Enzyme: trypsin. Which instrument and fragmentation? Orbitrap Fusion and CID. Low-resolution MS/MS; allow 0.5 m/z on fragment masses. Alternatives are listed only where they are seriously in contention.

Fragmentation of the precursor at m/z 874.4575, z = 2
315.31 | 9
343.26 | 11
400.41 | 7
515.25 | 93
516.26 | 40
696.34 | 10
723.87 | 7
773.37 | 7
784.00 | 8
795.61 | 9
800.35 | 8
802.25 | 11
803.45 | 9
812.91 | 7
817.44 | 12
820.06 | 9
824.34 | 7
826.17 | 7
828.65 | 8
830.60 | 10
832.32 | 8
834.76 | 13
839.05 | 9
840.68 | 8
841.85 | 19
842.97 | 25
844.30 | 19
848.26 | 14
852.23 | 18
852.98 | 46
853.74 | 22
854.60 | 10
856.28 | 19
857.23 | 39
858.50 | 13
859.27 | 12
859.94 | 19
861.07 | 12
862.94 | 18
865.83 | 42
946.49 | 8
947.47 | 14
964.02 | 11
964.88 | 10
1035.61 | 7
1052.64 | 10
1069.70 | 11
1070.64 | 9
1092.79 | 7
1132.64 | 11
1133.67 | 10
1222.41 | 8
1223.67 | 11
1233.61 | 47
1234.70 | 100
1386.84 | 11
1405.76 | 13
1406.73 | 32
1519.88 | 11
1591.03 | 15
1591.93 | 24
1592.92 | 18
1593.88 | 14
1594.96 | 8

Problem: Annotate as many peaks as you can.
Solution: 315.31 (a(1)), 343.26 (b(1)), 400.41 (b(2)), 515.25 (b(3)), 516.26 (b(3) M+1), 696.34 (y(5)), 802.25 (b(6)), 865.83 (precursor-H2O++), 946.49 (y(7)), 1035.61 (b(8)-NH3), 1052.64 (b(8)), 1132.64 (y(9)), 1133.67 (y(9) M+1), 1233.61 (y(10)), 1405.76 (y(12))

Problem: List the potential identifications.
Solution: (tmt)-IGDTSVSYK(ac)YTSR, probability 0.99